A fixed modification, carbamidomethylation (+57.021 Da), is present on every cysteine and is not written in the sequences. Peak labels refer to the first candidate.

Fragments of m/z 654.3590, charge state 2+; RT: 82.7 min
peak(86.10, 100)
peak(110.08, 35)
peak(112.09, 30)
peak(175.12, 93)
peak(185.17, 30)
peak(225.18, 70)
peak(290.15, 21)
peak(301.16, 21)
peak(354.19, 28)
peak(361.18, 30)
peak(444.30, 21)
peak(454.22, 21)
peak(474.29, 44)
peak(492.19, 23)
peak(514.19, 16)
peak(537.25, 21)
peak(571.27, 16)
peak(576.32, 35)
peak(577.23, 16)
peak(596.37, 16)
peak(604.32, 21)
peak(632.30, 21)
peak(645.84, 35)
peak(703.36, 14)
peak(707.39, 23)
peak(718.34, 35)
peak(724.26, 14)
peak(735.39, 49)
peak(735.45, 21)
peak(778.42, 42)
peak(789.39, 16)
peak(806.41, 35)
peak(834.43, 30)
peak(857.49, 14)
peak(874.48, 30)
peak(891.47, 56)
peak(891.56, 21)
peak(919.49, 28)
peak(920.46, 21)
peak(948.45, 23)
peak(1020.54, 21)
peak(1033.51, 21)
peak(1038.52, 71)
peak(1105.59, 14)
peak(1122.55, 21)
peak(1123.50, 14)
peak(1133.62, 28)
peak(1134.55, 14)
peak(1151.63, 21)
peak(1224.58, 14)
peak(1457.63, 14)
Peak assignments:
ion	m/z
y1 +R	175.12
y2 +D	290.15
y7	834.43
y8 +G	891.47
y9 +F	1038.52
y10 +I	1151.63
y10^2	576.32
b4	474.29
b6 +FN	735.39
b7 +A	806.41
b8 +L	919.49
b10 +VD	1133.62
y9-H2O	1020.54
y10-NH3	1134.55
b5-NH3	604.32
b6-NH3	718.34
b7-NH3	789.39
precursor-NH3^2	645.84
Hits:
1. RIFGFNALVDR [99%]
PTMs: none; Formula: C60H94N18O15; Bond coverage: 9 of 10; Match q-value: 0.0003; Precursor neutral mass: 1306.703 Da; Order taken from the database: F5-N6

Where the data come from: Sample conditions: organism: Helicobacter pylori. Proteins were cut into peptides with trypsin.